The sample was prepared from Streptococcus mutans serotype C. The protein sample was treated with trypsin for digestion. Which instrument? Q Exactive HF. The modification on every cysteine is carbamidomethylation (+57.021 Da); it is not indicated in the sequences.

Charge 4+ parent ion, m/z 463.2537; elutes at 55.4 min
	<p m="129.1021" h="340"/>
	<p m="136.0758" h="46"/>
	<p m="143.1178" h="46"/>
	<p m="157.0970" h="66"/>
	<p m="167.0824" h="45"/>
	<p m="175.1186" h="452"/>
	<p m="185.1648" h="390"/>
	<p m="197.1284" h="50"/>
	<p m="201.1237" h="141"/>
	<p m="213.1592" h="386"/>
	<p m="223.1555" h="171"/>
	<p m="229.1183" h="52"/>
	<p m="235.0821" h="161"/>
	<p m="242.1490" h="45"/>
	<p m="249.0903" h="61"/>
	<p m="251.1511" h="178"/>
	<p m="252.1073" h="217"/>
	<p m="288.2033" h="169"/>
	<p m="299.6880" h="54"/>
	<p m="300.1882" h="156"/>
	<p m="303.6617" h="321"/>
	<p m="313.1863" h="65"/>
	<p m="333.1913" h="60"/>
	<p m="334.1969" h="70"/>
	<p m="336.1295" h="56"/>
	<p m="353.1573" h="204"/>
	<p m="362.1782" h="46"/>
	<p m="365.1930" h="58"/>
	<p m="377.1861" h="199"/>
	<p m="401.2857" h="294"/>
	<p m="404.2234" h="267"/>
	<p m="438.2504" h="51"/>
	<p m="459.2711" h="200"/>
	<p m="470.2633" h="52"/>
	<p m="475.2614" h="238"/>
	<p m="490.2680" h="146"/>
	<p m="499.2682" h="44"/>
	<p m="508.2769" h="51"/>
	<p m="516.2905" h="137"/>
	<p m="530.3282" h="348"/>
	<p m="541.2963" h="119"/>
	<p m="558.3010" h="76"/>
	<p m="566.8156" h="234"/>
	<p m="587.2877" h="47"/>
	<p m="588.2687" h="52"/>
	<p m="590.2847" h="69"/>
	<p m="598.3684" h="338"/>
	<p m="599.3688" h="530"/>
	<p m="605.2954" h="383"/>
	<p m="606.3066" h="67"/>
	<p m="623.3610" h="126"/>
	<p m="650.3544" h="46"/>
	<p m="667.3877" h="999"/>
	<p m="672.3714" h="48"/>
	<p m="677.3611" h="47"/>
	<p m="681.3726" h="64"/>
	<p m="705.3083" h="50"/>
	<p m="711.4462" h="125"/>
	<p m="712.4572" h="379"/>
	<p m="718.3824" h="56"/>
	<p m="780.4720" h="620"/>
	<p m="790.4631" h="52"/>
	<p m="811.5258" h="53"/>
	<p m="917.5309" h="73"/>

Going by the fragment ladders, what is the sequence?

The precursor at m/z 463.2537, charge 4+, has a neutral mass of 1848.986 Da.

y series, read from the C-terminus, starting from water plus a proton (19.018):
y1 175.1186: +156.1008 = R
y2 288.2033: +113.0847 = L/I
y3 401.2857: +113.0824 = L/I
y4 530.3282: +129.0425 = E
y5 667.3877: +137.0595 = H
y6 780.4720: +113.0843 = L/I
y7 917.5309: +137.0589 = H
From: last y ion; to: whole peptide (MH+); difference: 932.46 = a gap, left open

b series | from N-terminus | start H+ (1.007):
b? 377.1861: +376.1788 = a gap, left open
b? 490.2680: +113.0819 = L/I
b? 605.2954: +115.0274 = D
b? 718.3824: +113.0870 = L/I

Joining the ladders at b 718.3824 and y 917.5309: 215.09 = a gap that fits N + T, or Q + S (order open)

These singly charged ions give only part of the sequence: [gap 376.1788]LDL[gap 215.09]HLHELLR. Each L may be isoleucine.

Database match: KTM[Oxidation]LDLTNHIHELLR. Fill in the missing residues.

376.1788 Da is KTM[Oxidation], whose residues add up to 376.178.
215.09 Da is TN, whose residues add up to 215.091.
Calculated mass 1848.988 Da; observed 1848.986 Da.

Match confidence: 99%
Peaks accounted for:
| m/z | ion |
|---|---|
| 175.12 | y1 |
| 201.12 | LD-CO internal |
| 223.16 | HI-CO internal |
| 229.12 | LD internal |
| 249.09 | TM[Oxidation] internal |
| 251.15 | HI internal |
| 252.11 | NH internal |
| 288.20 | y2 |
| 313.19 | b3-CH4SO |
| 334.20 | y5++ |
| 353.16 | TNH internal |
| 365.19 | NHI internal |
| 377.19 | b3 |
| 401.29 | y3 |
| 459.27 | y7++ |
| 490.27 | b4 |
| 516.29 | y8++ |
| 530.33 | y4 |
| 541.30 | b5-CH4SO |
| 558.30 | y9-NH3++ |
| 566.82 | y9++ |
| 587.29 | b5-H2O |
| 588.27 | b5-NH3 |
| 605.30 | b5 |
| 623.36 | y10++ |
| 650.35 | y5-NH3 |
| 667.39 | y5 |
| 718.38 | b6 |
| 780.47 | y6 |
| 917.53 | y7 |